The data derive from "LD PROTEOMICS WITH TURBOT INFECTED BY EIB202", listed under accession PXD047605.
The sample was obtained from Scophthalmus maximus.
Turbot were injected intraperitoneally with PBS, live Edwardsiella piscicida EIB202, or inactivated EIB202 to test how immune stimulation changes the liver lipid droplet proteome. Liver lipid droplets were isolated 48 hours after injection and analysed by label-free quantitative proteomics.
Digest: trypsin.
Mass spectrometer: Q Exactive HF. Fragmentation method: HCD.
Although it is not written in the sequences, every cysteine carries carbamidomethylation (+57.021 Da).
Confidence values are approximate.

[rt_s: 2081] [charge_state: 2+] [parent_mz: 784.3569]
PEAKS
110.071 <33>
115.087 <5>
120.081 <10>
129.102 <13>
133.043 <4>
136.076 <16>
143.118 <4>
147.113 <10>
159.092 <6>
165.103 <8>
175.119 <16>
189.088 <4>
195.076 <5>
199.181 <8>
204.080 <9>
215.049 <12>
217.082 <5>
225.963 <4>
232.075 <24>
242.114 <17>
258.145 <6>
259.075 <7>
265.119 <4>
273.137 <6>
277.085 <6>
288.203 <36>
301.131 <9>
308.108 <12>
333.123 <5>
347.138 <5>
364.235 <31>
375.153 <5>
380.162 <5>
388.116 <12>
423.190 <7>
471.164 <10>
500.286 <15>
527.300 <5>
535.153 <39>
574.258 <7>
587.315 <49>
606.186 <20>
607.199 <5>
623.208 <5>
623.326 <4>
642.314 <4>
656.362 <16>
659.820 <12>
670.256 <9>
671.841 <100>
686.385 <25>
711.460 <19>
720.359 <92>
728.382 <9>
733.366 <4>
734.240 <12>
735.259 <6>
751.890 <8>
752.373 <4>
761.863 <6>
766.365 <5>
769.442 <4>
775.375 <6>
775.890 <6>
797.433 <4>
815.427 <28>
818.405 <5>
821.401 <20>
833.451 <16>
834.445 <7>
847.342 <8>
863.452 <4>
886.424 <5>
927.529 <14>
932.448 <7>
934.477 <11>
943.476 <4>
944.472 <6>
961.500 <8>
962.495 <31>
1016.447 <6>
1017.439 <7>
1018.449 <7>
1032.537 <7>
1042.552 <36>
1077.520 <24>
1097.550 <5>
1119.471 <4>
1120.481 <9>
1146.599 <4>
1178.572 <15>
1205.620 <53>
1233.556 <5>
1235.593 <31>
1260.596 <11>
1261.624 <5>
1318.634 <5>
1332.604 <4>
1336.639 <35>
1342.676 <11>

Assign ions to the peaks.
587.32 y5; 288.20 y2; 1336.64 y12; 962.50 y8; 1235.59 y11; 815.43 y7; 686.39 y6; 1077.52 y9; 232.08 b2; 175.12 y1; 500.29 y4; 1178.57 y10; 659.82 y12-H2O^2+; 120.08 immonium F; 204.08 a2; 375.15 int. TGTD; 1318.63 y12-H2O; 333.12 b3; 133.04 immonium C(cam)

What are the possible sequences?
ACTGTDFEVSPDLR
P(correct): 99%
Could also be: nothing close

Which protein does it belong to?
Succinyl-CoA:3-ketoacid-coenzyme A transferase (SMAX5B_010473, A0A2U9BUJ7), residues 509 to 522 (shared; other genes: 2).

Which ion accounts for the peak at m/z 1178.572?
Identity of m/z 1178.572: y10 - the last 10 residues (TDFEVSPDLR), charge 1+.